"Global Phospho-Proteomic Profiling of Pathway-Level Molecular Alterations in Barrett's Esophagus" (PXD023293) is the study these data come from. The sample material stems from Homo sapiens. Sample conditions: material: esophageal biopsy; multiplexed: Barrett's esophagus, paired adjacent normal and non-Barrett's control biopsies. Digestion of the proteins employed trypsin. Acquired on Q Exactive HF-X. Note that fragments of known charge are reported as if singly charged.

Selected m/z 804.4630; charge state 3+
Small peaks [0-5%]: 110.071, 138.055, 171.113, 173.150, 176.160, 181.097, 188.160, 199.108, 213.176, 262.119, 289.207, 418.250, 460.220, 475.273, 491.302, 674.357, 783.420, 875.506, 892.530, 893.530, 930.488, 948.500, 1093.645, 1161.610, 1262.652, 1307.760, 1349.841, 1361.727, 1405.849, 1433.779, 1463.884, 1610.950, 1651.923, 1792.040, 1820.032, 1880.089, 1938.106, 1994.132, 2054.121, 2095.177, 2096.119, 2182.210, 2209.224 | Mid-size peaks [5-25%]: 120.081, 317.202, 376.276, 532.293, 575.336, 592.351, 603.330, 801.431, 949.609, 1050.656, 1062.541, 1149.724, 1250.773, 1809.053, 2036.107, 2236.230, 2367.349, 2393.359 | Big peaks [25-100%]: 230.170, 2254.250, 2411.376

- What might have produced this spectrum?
  [TMT6plex]-STGGAPTFNVTVTK[TMT6plex]TDK[TMT6plex]
Certainty: near certain, 99%
Not ruled out: none

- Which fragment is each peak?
  120.081  F immonium
171.113  int(PT-CO)
181.097  int(PT-H2O)
199.108  int(PT)
230.170  intact tag
262.119  int(FN)
289.207  a1
317.202  b1
376.276  y1
418.250  b2
460.220  int(PTFN)
475.273  b3
491.302  y2
532.293  b4
575.336  a5
592.351  y3
603.330  b5
783.420  b7-H2O
801.431  b7
930.488  b8-H2O
948.500  b8
949.609  y4
1050.656  y5
1062.541  b9
1149.724  y6
1161.610  b10
1250.773  y7
1262.652  b11
1349.841  y8
1361.727  b12
1463.884  y9
1610.950  y10
1792.040  y12-NH3
1809.053  y12
1820.032  b14
1880.089  y13
1994.132  y15
2036.107  b16
2095.177  y16
2411.376  precursor

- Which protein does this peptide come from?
  Profilin-1 (PFN1, P07737), residues 92 to 108.